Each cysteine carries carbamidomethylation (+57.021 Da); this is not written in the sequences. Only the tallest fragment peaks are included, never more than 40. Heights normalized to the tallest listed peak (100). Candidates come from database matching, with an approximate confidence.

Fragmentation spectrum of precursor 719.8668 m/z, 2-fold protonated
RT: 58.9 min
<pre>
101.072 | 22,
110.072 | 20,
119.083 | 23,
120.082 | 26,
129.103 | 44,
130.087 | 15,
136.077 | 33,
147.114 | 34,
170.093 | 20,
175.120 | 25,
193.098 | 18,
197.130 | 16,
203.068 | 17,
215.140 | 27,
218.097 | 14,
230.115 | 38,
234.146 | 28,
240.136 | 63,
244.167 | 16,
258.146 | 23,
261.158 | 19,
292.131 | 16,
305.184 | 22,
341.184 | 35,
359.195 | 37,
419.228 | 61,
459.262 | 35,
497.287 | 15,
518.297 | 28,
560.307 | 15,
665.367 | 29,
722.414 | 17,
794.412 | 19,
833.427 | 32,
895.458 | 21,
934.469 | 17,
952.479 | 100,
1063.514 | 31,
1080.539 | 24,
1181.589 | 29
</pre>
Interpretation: GSITQGTEFVNASK
Match confidence: 0.99
Molecular formula: C61H99N17O23
Theoretical neutral mass: 1437.7100 Da
Share of listed intensity explained: 70%
Species: Candida albicans
Measured neutral mass: 1437.719 Da
Stretches of unproven order: G1-I3
Explained peaks: 952.479 (y9+), 240.136 (b3-H2O+), 419.228 (y4+), 129.103 (y1-H2O+), 230.115 (internal-TQ), 359.195 (b4+), 341.184 (b4-H2O+), 147.114 (y1+), 1063.514 (y10-NH3+), 1181.589 (y11+), 665.367 (y6+), 234.146 (y2+), 518.297 (y5+), 215.140 (internal-IT), 120.082 (immonium F), 1080.539 (y10+), 258.146 (b3+), 305.184 (y3+), 101.072 (immonium Q), 895.458 (y8+), 794.412 (y7+), 934.469 (y9-H2O+), 197.130 (internal-IT-H2O), 130.087 (y1-NH3+)

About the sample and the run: Sample species: Candida albicans. The study examines how loss of the main mitochondrial RNA-degrading complex (mtEXO) changes the mitochondrial proteome of Candida albicans. Proteins from mitochondria isolated from mutant and control strains were compared by LC-MS/MS. Sample details: material: isolated mitochondria; extract: FASP trypsin digest. Enzymatic digestion was performed using trypsin. Instrument: LTQ Orbitrap Elite, HCD.